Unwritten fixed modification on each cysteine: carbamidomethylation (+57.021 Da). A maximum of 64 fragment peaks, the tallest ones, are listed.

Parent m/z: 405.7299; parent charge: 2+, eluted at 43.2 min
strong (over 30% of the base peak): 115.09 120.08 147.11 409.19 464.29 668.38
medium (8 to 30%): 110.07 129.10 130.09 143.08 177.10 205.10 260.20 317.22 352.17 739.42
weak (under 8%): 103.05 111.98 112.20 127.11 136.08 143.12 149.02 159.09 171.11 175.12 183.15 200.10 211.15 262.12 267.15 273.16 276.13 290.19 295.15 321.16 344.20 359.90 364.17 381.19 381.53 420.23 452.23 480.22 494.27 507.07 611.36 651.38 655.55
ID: AAGFFGIK
Assignment confidence: firm, 99%
Elemental formula: C40H59N9O9
Calculated monoisotopic mass: 809.4436 Da
Error: +2.1 ppm
Matched intensity: 87%
Bond coverage: 7 of 7
Residues whose order the peaks leave open: none
Ion assignments:
* 115.09 = a2
* 120.08 = immonium F
* 129.10 = y1-H2O
* 130.09 = y1-NH3
* 143.08 = b2
* 143.12 = internal GI-CO
* 147.11 = y1
* 171.11 = internal GI
* 177.10 = internal GF-CO
* 200.10 = b3
* 205.10 = internal GF
* 260.20 = y2
* 267.15 = internal FF-CO
* 276.13 = internal AGF
* 295.15 = internal FF
* 317.22 = y3
* 352.17 = internal GFF
* 409.19 = internal GFFG
* 464.29 = y4
* 611.36 = y5
* 668.38 = y6
* 739.42 = y7

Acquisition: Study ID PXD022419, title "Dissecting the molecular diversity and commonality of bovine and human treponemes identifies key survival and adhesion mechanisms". Sample details: organism: Treponema pedis; material: cell pellet. Proteins were cut into peptides with trypsin. Mass spectrometer used: Q Exactive.